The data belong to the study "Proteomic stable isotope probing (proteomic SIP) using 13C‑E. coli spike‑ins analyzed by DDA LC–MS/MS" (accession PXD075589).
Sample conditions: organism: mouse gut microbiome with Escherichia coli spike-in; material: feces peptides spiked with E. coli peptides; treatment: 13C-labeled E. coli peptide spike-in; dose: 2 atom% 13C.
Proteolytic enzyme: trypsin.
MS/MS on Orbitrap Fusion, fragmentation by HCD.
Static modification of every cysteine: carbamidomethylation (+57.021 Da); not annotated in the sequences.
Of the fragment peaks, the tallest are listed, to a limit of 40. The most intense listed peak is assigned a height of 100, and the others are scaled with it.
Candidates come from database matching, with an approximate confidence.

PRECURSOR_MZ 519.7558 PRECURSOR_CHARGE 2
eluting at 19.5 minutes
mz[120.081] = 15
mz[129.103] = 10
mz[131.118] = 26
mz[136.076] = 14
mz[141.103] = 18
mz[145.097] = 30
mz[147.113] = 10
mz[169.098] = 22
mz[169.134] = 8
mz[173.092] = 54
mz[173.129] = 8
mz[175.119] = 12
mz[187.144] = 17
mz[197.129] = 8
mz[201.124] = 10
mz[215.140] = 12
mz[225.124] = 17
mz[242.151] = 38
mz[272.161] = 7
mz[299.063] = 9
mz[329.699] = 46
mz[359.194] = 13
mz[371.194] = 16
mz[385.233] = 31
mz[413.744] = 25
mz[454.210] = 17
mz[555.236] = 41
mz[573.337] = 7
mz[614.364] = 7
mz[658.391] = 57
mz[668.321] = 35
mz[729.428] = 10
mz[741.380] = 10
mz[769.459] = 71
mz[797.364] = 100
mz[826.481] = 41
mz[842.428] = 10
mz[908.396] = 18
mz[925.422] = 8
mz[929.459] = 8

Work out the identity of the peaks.
y1 at 175.119, y4 at 555.236, y5 at 668.321, y6 at 797.364, y7 at 925.422, b2 at 242.151, b3 at 371.194, y7-NH3 at 908.396, y7-H2O^2+ at 454.210, b2-NH3 at 225.124, imm. Y at 136.076

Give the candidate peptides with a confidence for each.
LQEIGCYR
Confidence in the match: firm, 99%
Close rivals: -

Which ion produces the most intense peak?
m/z 797.364 is identified as y6, representing the last 6 residues (EIGCYR), charge 1+.

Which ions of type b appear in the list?
b2 and b3.

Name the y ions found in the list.
y1, y4, y5, y6 and y7.